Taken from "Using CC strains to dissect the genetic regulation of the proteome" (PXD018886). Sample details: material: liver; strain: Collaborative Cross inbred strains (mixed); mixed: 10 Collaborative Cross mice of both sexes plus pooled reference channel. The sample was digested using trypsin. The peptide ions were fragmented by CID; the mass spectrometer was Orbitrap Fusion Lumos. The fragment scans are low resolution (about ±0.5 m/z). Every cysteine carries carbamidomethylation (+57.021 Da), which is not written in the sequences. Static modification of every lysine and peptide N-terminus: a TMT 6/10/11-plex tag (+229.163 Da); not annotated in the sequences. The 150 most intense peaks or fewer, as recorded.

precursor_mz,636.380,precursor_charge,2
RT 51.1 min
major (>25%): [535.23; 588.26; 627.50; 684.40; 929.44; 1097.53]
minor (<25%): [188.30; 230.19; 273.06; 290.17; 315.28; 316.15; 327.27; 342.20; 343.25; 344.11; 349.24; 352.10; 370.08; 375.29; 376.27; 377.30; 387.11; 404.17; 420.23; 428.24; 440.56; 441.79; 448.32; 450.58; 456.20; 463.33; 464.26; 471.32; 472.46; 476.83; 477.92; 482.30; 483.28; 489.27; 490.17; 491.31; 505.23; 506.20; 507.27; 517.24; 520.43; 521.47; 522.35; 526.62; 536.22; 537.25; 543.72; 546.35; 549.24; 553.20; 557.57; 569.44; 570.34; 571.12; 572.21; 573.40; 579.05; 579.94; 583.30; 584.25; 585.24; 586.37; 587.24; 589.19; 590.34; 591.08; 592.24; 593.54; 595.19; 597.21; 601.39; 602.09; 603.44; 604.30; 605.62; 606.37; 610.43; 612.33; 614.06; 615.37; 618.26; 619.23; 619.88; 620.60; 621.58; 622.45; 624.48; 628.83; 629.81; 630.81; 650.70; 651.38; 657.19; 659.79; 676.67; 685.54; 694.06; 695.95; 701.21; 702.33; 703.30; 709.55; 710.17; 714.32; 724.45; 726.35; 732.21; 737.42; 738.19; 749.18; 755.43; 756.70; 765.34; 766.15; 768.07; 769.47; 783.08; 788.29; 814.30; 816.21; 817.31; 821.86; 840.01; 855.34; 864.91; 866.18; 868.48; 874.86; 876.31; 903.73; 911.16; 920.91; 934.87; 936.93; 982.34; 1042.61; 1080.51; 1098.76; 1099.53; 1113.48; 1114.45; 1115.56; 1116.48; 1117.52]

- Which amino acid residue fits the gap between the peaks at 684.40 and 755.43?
  The interval measures 71.03 and matches alanine (A), residue mass 71.04.

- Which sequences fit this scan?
  IILDAINDR (confidence 99%)

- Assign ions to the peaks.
  517.24 y4, 588.26 y5, 703.30 y6, 816.21 y7, 929.44 y8, 343.25 b1, 456.20 b2, 569.44 b3, 684.40 b4, 755.43 b5, 868.48 b6, 1097.53 b8, 387.11 y3-NH3, 315.28 a1, 627.50 precursor-H2O++, 570.34 b3 isotope, 589.19 y5 isotope, 685.54 b4 isotope, 817.31 y7 isotope